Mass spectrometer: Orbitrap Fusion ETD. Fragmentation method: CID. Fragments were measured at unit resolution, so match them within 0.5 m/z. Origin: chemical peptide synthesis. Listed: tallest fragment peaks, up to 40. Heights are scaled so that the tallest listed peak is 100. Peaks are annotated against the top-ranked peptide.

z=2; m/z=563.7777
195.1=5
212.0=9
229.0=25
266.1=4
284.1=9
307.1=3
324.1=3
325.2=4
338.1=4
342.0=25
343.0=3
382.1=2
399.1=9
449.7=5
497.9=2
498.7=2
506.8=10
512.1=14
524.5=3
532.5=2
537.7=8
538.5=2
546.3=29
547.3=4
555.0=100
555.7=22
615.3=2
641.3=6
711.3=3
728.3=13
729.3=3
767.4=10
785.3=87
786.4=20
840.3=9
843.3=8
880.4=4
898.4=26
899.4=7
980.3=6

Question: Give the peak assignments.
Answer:
m/z 284.1: y(2) +HK
m/z 512.1: y(4) +ID
m/z 641.3: y(5) +E
m/z 785.3: y(7) +GS
m/z 898.4: y(8) +L
m/z 449.7: y(8)^2
m/z 506.8: y(9)^2 +N
m/z 229.0: b(2) +NN
m/z 342.0: b(3) +L
m/z 615.3: b(6) +GSE
m/z 843.3: b(8) +ID
m/z 980.3: b(9) +H
m/z 266.1: y(2)-H2O
m/z 767.4: y(7)-H2O
m/z 880.4: y(8)-H2O
m/z 212.0: b(2)-NH3
m/z 324.1: b(3)-H2O
m/z 325.2: b(3)-NH3
m/z 399.1: y(3) or b(4)
m/z 728.3: y(6) or b(7)
m/z 555.0: prec-H2O^2
m/z 555.7: prec-NH3^2
m/z 786.4: y(7) isotope
m/z 899.4: y(8) isotope

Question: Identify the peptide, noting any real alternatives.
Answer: NNLGSEIDHK (very high, 99%)

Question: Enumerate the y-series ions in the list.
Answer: y2, y4, y5, y7, y8 and y9.

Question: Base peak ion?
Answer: The annotation at m/z 555.0 is prec-H2O^2, which stands for the whole peptide after loss of water.

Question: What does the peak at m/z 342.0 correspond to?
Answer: The annotation at m/z 342.0 is b(3), which stands for the first 3 residues (NNL), charge 1+.